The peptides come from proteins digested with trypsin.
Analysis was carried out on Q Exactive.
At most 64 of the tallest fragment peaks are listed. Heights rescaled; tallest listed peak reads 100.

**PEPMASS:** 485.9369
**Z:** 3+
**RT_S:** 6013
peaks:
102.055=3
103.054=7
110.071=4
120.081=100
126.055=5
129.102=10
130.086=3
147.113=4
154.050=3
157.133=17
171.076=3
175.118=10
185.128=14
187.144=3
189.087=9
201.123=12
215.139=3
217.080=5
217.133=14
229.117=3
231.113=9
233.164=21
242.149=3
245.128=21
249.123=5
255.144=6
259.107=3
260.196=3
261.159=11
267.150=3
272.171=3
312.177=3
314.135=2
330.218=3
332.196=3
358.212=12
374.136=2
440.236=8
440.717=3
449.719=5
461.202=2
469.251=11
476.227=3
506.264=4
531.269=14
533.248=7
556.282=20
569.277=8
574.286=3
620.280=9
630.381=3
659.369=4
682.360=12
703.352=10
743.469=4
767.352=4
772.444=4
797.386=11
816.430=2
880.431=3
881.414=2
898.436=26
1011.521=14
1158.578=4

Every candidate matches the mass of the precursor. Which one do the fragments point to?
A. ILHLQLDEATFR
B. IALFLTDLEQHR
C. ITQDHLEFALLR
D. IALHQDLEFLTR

B fits best.

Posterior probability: 99%
Marked peaks: F immonium 120.081, y7+ 898.436, internal LF-CO 233.164, a2+ 157.133, b2+ 185.128, y8+ 1011.521, internal DL-CO 201.123, y5+ 682.360, internal LF 261.159, y6+ 797.386, y1+ 175.118, internal TD-CO 189.087, y4+ 569.277, y3+ 440.236, y7++ 449.719, internal TD 217.080, H immonium 110.071, y8++ 506.264, y9+ 1158.578, internal ALF 332.196, y2+ 312.177, E immonium 102.055, internal DL 229.117, y7-H2O+ 880.431, internal LT-CO 187.144, internal LT 215.139, y7-H2O++ 440.717, y7-NH3+ 881.414